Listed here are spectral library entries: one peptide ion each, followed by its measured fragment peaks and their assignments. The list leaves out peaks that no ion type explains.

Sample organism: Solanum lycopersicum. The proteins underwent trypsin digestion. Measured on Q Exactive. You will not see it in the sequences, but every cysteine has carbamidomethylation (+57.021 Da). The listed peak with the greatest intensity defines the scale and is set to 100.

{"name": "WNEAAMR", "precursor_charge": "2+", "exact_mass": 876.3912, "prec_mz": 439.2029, "ms2": [[112.087,4.4,"Imm-R-NH3"],[158.093,4.8,"y1-NH3+"],[159.092,100.0,"Imm-W"],[175.119,58.3,"y1+"],[244.093,4.1,"internal-NE"],[284.103,29.7,"b2-NH3+"],[289.134,9.6,"y2-NH3+"],[301.131,4.0,"b2+"],[306.159,11.1,"y2+"],[315.131,3.2,"internal-NEA"],[360.174,3.1,"y3-NH3+"],[377.196,21.4,"y3+"],[386.167,4.0,"internal-NEAA"],[431.206,4.6,"y4-NH3+"],[448.234,43.6,"y4+"],[559.267,8.9,"y5-H2O+"],[577.277,44.4,"y5+"],[674.291,19.4,"y6-NH3+"],[691.320,72.9,"y6+"]]}
Confidence: 0.99

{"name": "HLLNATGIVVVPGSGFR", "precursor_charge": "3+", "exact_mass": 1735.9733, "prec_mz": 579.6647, "ms2": [[110.071,5.3,"Imm-H"],[120.081,34.3,"Imm-F"],[127.087,2.5,"internal-PG-CO"],[155.081,9.1,"internal-PG"],[171.149,5.7,"internal-VV-CO"],[175.119,15.1,"y1+"],[199.144,4.9,"internal-VV"],[228.134,2.3,"internal-LN"],[251.151,8.0,"b2+"],[310.661,22.0,"y6++"],[316.680,4.4,"b6-H2O++"],[345.192,9.4,"b7-H2O++"],[410.735,8.4,"b8++"],[460.271,2.0,"b9++"],[478.277,4.2,"b4+"],[523.261,11.7,"y5+"],[549.314,4.2,"b5+"],[602.305,2.5,"y6-H2O+"],[603.292,5.7,"y6-NH3+"],[620.315,100.0,"y6+"],[650.363,4.2,"b6+"],[689.370,5.0,"b7-H2O+"],[707.384,36.8,"b7+"],[719.385,20.0,"y7+"],[792.472,6.2,"a8+"],[818.449,25.4,"y8+"],[820.469,38.7,"b8+"],[917.520,8.7,"y9+"],[919.533,27.8,"b9+"],[1018.600,7.1,"b10+"]]}
Confidence: 0.99

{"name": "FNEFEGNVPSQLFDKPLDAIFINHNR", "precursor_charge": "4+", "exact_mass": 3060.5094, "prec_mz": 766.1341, "ms2": [[120.081,100.0,"Imm-F"],[172.072,15.4,"internal-GN"],[175.119,8.8,"y1+"],[216.098,5.0,"internal-SQ"],[226.082,4.9,"internal-NE-H2O"],[234.125,5.1,"a2+"],[244.093,13.1,"internal-NE"],[245.092,15.8,"b2-NH3+"],[249.123,12.1,"internal-EF-CO"],[262.119,42.6,"b2+"],[277.117,4.8,"internal-EF"],[283.104,12.7,"internal-EGN-H2O"],[295.142,10.1,"internal-PSQ-H2O"],[301.114,17.5,"internal-EGN"],[313.151,14.6,"internal-PSQ"],[374.134,20.2,"b3-NH3+"],[391.159,27.6,"b3+"],[400.713,10.1,"y6++"],[426.231,13.3,"internal-PSQL"],[448.184,4.0,"internal-FEGN"],[540.264,25.5,"y4+"],[653.347,20.4,"y5+"],[688.328,9.6,"internal-PSQLFD"],[709.043,18.5,"y18+++"],[719.408,10.5,"y12++"],[776.913,4.3,"y13++"],[800.414,34.0,"y6+"],[850.449,5.9,"y14++"],[906.989,9.6,"y15++"],[913.497,10.4,"y7+"],[962.511,5.1,"y16-NH3++"],[984.540,21.1,"y8+"],[1014.544,9.5,"y17++"],[1054.556,12.2,"y18-NH3++"],[1063.062,78.1,"y18++"],[1099.563,10.2,"y9+"],[1212.636,12.6,"y10+"],[1309.706,44.3,"y11+"],[1437.815,10.1,"y12+"]]}
Confidence: 0.99